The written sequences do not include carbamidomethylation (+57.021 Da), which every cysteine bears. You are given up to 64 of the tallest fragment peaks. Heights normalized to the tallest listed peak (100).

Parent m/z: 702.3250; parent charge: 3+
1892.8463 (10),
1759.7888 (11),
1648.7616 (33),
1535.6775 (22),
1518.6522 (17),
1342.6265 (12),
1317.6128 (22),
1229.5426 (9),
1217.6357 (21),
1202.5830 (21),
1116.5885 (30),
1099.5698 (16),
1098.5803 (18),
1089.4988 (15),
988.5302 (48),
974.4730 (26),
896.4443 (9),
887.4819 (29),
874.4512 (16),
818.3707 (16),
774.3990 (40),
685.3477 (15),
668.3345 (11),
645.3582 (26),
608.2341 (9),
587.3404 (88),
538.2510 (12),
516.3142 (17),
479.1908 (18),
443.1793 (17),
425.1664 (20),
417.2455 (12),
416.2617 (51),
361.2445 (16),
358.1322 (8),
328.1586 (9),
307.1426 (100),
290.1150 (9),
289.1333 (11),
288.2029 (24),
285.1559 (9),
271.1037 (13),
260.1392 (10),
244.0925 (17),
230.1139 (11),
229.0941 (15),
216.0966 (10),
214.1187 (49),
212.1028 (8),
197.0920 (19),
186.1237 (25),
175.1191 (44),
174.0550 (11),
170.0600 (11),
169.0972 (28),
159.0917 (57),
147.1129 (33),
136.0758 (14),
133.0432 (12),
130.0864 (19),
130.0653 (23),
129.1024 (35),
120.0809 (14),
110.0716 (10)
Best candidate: VNNELW(diox)DLDRPLEGDCK (prob. 90%)
Modifications: dioxidation on W6
Elemental formula: C88H137N25O33S
Explained intensity: 42%
Observed mass: 2103.953 Da
Residues the ladder does not order: V1-N2, P11-L12, G14-D15
Matched peaks:
307.1426 → y2
159.0917 → imm(W)
214.1187 → b2
129.1024 → y1-18
147.1129 → y1
1648.7616 → y13
974.4730 → y8
186.1237 → a2
1317.6128 → y11
1535.6775 → y12
1202.5830 → y10
197.0920 → b2-17
130.0864 → y1-17
479.1908 → y4
1518.6522 → y12-17
818.3707 → y7
1089.4988 → y9
133.0432 → imm(C(cam))
289.1333 → y2-18
1759.7888 → y14-18
328.1586 → b3
290.1150 → y2-17
608.2341 → y5
358.1322 → internal NNE

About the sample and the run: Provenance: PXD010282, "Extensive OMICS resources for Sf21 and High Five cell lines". The study's record names Spodoptera frugiperda and Trichoplusia ni. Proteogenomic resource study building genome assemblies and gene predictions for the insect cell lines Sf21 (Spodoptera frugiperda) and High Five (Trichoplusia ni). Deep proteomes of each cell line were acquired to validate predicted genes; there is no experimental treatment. Sample conditions: strain: Sf21; material: cells; extract: tryptic peptides, high pH reversed-phase prefractionated; method: MaxQuant Andromeda peak list, HCD FTMS. Proteins were digested with trypsin. Multiply charged fragments may be listed at their singly charged m/z, since the data were charge-deconvoluted.